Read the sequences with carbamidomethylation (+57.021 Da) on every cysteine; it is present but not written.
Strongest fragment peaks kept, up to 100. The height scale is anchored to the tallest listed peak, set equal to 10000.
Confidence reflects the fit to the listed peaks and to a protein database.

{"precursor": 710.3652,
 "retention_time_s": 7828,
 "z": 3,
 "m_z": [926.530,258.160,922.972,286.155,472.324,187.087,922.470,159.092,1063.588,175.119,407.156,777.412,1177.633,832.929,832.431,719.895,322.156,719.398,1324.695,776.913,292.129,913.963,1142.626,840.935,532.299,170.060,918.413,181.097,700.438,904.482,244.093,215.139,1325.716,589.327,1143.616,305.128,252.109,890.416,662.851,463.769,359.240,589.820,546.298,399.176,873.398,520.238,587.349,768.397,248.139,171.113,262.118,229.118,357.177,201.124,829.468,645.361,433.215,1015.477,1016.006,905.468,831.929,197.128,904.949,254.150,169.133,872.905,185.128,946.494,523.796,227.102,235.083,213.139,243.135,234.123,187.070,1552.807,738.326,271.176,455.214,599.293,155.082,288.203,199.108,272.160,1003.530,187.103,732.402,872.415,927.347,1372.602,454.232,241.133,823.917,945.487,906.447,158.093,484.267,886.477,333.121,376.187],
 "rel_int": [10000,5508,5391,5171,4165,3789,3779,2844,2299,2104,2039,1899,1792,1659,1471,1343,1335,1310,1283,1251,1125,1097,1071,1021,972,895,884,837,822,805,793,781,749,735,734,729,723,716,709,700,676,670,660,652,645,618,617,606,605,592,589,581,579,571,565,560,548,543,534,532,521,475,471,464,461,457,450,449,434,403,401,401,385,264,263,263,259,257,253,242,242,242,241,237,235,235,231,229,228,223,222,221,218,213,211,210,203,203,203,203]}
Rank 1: VWYQDLFNHPELDIALR (99%)
Chemical formula: C100H145N25O27 | Matched intensity: 74% | Observed mass: 2128.074 Da
Peak assignments: y1 = 175.119; y2 = 288.203; y3 = 359.240; y4 = 472.324; y5 = 587.349; y6 = 700.438; y7 = 829.468; y8 = 926.530; y8^2+ = 463.769; y9 = 1063.588; y9^2+ = 532.299; y10 = 1177.633; y10^2+ = 589.327; y11 = 1324.695; y11^2+ = 662.851; y12^2+ = 719.398; y13 = 1552.807; y13^2+ = 776.913; y14^2+ = 840.935; y15^2+ = 922.470; b2 = 286.155; y1-NH3 = 158.093; y2-NH3 = 271.176; y13-NH3^2+ = 768.397; y14-H2O^2+ = 831.929; y14-NH3^2+ = 832.431; y15-NH3^2+ = 913.963; a2 = 258.160; internal-IA = 185.128; internal-PE-CO = 199.108; internal-DL-CO = 201.124; internal-EL-CO = 215.139; internal-PE = 227.102; internal-DL = 229.118; internal-FN-CO = 234.123; internal-EL = 243.135; internal-QD = 244.093; internal-NH = 252.109; internal-FN = 262.118; internal-YQ = 292.129; internal-QDL = 357.177; internal-DLF = 376.187; internal-FNH = 399.176; internal-YQD = 407.156; internal-PELD = 455.214; internal-YQDL = 520.238; Imm-W = 159.092; y12^2+ iso1 = 719.895; y13^2+ iso1 = 777.412; y14-NH3^2+ iso1 = 832.929; y15^2+ iso1 = 922.972

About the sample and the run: Organisms in this study: Alteromonas macleodii and Ruegeria pomeroyi DSS-3. The sample: strain: DSS-3; material: cells; medium: acetate. Digestion: trypsin. MS instrument: Orbitrap Fusion.